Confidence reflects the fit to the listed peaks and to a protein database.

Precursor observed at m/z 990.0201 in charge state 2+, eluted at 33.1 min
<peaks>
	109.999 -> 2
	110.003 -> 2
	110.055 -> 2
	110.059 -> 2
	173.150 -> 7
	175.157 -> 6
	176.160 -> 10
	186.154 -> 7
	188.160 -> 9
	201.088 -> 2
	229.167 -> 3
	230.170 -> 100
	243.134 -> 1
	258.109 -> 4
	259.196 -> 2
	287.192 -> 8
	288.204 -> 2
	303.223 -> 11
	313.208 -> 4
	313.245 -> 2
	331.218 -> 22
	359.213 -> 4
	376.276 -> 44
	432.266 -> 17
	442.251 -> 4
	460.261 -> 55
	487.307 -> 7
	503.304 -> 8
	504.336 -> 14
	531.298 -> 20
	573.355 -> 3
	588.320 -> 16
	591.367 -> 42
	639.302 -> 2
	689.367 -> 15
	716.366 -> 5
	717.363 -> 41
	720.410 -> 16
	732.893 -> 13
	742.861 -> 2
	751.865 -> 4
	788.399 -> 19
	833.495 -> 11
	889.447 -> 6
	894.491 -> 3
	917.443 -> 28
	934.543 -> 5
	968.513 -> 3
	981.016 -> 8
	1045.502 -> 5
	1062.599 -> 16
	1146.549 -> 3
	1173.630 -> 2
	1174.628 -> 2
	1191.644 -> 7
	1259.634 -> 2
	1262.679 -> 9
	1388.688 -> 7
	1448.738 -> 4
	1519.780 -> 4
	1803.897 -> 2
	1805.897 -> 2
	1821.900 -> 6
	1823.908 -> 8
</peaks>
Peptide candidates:
  (tmt)-TEAGEAEAGTLESQK(tmt), confident
Molecular formula: C77[13C]8H141N19[15N]2O32; Precursor mass error: -0.2 ppm; Share of listed intensity explained: 84%; Backbone bonds with an ion: 13 of 14; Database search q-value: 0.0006; Protein: EH domain-binding protein 1-like protein 1 (Ehbp1l1, Q99MS7); Organism: Mus musculus
Peaks accounted for:
| m/z | ion |
|---|---|
| 201.088 | internal-EA |
| 230.170 | whole tag |
| 243.134 | internal-LE |
| 258.109 | internal-EAG |
| 303.223 | a1 |
| 331.218 | b1 |
| 376.276 | y1 |
| 432.266 | a2 |
| 442.251 | b2-H2O |
| 460.261 | b2 |
| 487.307 | y2-NH3 |
| 503.304 | a3 |
| 504.336 | y2 |
| 531.298 | b3 |
| 573.355 | y3-H2O |
| 588.320 | b4 |
| 591.367 | y3 |
| 689.367 | a5 |
| 716.366 | y12-NH3²⁺ |
| 717.363 | b5 |
| 720.410 | y4 |
| 788.399 | b6 |
| 833.495 | y5 |
| 889.447 | a7 |
| 917.443 | b7 |
| 934.543 | y6 |
| 981.016 | parent-H2O²⁺ |
| 1045.502 | b9 |
| 1062.599 | y8 |
| 1146.549 | b10 |
| 1173.630 | y9-H2O |
| 1174.628 | y9-H2O 13C |
| 1191.644 | y9 |
| 1259.634 | b11 |
| 1262.679 | y10 |
| 1388.688 | b12 |
| 1448.738 | y12 |
| 1519.780 | y13 |

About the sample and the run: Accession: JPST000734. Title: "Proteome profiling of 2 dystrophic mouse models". Organism: Mus musculus. Recorded for this sample: strain: C57BL/6 background; material: tibialis anterior muscle; health: mixed: healthy and Duchenne muscular dystrophy models; multiplexed genotypes: wild type, mdx, mdx52 (3 mice each); fraction: IEF fraction 23. Proteins were subjected to digestion with trypsin. The instrument in this experiment was Q Exactive; ions were fragmented by HCD.